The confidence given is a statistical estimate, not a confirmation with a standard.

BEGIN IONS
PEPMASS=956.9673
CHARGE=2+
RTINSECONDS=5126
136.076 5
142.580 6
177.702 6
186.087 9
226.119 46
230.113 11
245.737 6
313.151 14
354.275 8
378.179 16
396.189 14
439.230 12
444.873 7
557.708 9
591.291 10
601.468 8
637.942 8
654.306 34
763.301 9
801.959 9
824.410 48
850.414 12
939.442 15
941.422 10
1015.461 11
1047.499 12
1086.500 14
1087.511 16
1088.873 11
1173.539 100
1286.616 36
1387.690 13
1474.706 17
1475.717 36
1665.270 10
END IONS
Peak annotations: y5 (654.306), y7 (824.410), y8 (939.442), y9 (1086.500), y10 (1173.539), y11 (1286.616), y12 (1387.690), y13 (1474.706), y15 2+ (850.414), b4 (439.230), b14-H2O (1475.717), internal AN (186.087), internal PQ (226.119), internal PQS (313.151), imm Y (136.076), y9 isotope (1087.511)
Leading candidate: [+43.0058]-GLPQSTISFDGIYANMR [almost certain, 99%]
Modifications: carbamylation on the N-terminus
Chemical formula: C83H129N23O27S
Mass error: +2.7 ppm
Share of listed intensity explained: 70%
Bond coverage: 9 of 16
Source protein: Ataxin-2 (ATXN2, Q99700)
Stretches of unproven order: G1-L2, P3-Q4, G11-I12, Y13-R17

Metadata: The material is from Homo sapiens. Sample details: strain: U2OS; extract: His10-SUMO-2 conjugate purification (denaturing). Enzyme: trypsin. Frag. method: HCD.